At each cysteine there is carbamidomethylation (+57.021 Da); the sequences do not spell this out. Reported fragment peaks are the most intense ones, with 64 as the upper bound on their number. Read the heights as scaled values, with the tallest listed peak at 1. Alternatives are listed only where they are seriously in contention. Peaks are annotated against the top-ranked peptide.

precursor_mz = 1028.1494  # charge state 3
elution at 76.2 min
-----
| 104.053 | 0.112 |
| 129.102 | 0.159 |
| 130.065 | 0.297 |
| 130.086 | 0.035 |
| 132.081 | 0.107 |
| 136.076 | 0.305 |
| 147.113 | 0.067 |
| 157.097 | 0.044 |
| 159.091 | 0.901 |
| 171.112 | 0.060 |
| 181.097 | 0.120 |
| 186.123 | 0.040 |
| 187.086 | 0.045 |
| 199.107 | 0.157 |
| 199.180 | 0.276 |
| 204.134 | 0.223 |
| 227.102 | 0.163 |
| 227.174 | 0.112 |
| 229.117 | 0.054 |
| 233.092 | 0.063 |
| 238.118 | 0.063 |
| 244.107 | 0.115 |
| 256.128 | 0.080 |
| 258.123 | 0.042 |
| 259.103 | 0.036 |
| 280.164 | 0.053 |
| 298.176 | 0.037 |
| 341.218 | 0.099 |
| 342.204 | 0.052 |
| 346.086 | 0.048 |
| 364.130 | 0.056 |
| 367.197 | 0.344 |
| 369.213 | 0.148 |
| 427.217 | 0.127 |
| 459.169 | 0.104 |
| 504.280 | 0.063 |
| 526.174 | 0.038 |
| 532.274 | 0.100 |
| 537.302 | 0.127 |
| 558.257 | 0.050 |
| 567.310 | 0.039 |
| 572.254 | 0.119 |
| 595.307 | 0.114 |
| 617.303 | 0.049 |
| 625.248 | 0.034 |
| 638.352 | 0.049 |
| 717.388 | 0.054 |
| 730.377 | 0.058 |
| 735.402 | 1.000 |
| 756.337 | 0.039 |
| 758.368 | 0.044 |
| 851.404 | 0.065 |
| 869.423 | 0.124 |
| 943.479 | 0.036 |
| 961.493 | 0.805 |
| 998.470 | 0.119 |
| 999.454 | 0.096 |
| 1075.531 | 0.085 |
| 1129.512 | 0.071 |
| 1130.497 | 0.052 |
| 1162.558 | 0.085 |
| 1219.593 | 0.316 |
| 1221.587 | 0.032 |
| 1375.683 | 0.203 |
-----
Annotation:
y1 +K	147.113
y2 +G	204.134
y3 +Y	367.197
y5 +GL	537.302
y6 +T	638.352
y7 +P	735.402
y9 +PE	961.493
y10 +N	1075.531
y12 +GS	1219.593
y14 +GV	1375.683
b2 +LL	227.174
b3 +D	342.204
b5 +DD	572.254
b8 +PTV	869.423
b9 +E	998.470
b10 +M	1129.512
y1-H2O	129.102
y1-NH3	130.086
y2-H2O	186.123
y7-H2O	717.388
y9-H2O	943.479
b8-H2O	851.404
a2	199.180
GV internal	157.097
GL internal	171.112
PT-H2O internal	181.097
PT internal	199.107
PE internal	227.102
LD internal	229.117
PTG-H2O internal	238.118
WG internal	244.107
PTG internal	256.128
AW internal	258.123
GSN internal	259.103
PTV-H2O internal	280.164
PTV internal	298.176
DDD internal	346.086
PTGL internal	369.213
PTVE internal	427.217
LDDD internal	459.169
PTGLY internal	532.274
PTVEM internal	558.257
PEPTGL internal	595.307
immonium M	104.053
immonium Y	136.076
immonium W	159.091
ID: LLDDDPTVEMYSAAWGVGSNPEPTGLYGK
Reliability: 99%
PTMs: none
Monoisotopic mass: 3081.4277 Da
Precursor error: -0.4 ppm

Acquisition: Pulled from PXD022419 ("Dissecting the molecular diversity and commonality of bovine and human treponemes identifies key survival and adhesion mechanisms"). The sample: material: cell pellet. Cleaved with trypsin. Mass spectrometer used: Q Exactive.